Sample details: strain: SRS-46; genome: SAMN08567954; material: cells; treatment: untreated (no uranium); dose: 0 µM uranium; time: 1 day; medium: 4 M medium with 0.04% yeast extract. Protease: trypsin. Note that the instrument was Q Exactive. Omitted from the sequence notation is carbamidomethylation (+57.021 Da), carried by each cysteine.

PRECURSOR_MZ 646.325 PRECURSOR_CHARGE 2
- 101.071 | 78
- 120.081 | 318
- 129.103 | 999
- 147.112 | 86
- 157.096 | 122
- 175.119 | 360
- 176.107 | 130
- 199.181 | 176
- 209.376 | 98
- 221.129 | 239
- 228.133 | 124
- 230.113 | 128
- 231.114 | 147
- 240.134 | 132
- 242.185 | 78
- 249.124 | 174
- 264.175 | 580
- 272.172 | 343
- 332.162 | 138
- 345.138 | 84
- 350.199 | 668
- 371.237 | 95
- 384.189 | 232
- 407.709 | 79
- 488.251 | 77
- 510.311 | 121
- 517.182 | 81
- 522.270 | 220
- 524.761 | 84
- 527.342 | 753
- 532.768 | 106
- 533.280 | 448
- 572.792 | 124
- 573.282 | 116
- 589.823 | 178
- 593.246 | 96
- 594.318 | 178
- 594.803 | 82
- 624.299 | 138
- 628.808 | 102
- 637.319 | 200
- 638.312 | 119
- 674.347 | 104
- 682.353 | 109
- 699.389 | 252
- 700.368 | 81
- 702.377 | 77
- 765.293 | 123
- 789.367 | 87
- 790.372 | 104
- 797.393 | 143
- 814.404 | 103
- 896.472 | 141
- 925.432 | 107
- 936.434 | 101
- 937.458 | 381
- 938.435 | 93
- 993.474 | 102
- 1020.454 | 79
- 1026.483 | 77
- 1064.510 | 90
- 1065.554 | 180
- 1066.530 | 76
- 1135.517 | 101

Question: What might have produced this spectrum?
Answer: FTTQDGDVRPR - high

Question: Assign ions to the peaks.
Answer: 527.342 [y4], 350.199 [y6++], 175.119 [y1], 272.172 [y2], 120.081 [F immonium], 699.389 [y6], 221.129 [a2], 522.270 [y9++], 637.319 [precursor-H2O++], 249.124 [b2], 231.114 [b2-H2O], 797.393 [y7-NH3], 332.162 [b3-H2O], 230.113 [int. TQ], 572.792 [y10++], 765.293 [b7], 510.311 [y4-NH3], 682.353 [y6-NH3], 925.432 [y8-NH3], 814.404 [y7], 593.246 [b5], 407.709 [y7++], 1020.454 [b9], 101.071 [Q immonium], 1026.483 [y9-NH3]

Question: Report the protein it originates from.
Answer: Cell division protein ZapD (zapD, A0ABN5CU24, Burkholderia cepacia), residues 226 to 236 (shared; other genes: 1).